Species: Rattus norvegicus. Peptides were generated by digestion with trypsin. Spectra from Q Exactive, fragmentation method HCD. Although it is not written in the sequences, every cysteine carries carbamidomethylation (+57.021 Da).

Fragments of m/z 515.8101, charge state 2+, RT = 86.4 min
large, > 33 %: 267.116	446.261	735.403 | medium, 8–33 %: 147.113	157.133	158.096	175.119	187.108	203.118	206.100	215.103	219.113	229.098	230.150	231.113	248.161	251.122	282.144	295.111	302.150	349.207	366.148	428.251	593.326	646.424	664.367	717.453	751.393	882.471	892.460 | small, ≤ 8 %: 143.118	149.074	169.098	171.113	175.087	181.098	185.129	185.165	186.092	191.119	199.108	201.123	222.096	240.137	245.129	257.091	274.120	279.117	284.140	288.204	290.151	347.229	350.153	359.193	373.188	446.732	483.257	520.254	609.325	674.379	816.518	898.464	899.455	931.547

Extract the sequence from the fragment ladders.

With a charge of 2+, the precursor at m/z 515.8101 amounts to 1029.606 Da as a neutral molecule.

Here is the y series, read from the C-terminus and starting from water plus a proton (19.018):
y1 147.113: +128.095 = K
y2 248.161: +101.048 = T
y3 347.229: +99.068 = V
y? 717.453: +370.224 = a gap that this step does not resolve
y? 816.518: +99.065 = V
y? 931.547: +115.029 = D
Subtracting the last y ion from MH+: 99.07 = V

What the steps support is VDV[gap 370.224]VTK; they leave the rest open.

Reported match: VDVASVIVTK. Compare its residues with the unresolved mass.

- ASVI: calculated 370.222, observed 370.224
Its calculated mass is 1029.607 Da, and the precursor gives 1029.606.

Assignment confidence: 99%
Matched peaks: 147.113 is y1, 248.161 is y2, 347.229 is y3, 717.453 is y7, 816.518 is y8, 931.547 is y9, 215.103 is b2, 230.150 is y2-H2O, 187.108 is a2
Looks chimeric with: M[Oxidation]FAAFPTTK [z=2] - 295.111 is b2, 349.207 is y3, 366.148 is b3, 446.261 is y4, 593.326 is y5, 664.367 is y6, 735.403 is y7, 882.471 is y8